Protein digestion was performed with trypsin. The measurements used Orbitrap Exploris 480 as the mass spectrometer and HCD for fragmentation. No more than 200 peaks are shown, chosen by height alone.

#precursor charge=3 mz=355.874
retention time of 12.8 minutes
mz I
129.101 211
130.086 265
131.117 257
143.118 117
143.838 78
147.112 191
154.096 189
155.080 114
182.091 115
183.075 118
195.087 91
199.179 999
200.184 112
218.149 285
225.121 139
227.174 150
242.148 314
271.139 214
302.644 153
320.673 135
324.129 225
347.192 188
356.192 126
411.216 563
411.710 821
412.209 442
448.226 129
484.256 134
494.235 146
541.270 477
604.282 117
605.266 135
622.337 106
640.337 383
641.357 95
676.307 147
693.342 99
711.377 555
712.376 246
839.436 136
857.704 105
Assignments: 129.101 y1-H2O+ | 130.086 y1-NH3+ | 147.112 y1+ | 195.087 internal-GH | 199.179 a2+ | 200.184 a2+ iso1 | 218.149 y2+ | 227.174 b2+ | 242.148 internal-IQ | 271.139 y5++ | 320.673 y6++ | 324.129 internal-GHE | 347.192 y3+ | 356.192 internal-QAVG | 411.216 y8-H2O++ | 411.710 y8-NH3++ | 412.209 y8-NH3++ iso1 | 484.256 y4+ | 541.270 y5+ | 622.337 y6-H2O+ | 640.337 y6+ | 711.377 y7+ | 712.376 y7+ iso1 | 839.436 y8+
Top candidate: IIQAVGHEAK
Estimated confidence: 99%
Calculated monoisotopic mass: 1064.5978 Da
Matched intensity: 77%
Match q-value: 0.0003
Residues whose order the peaks leave open: none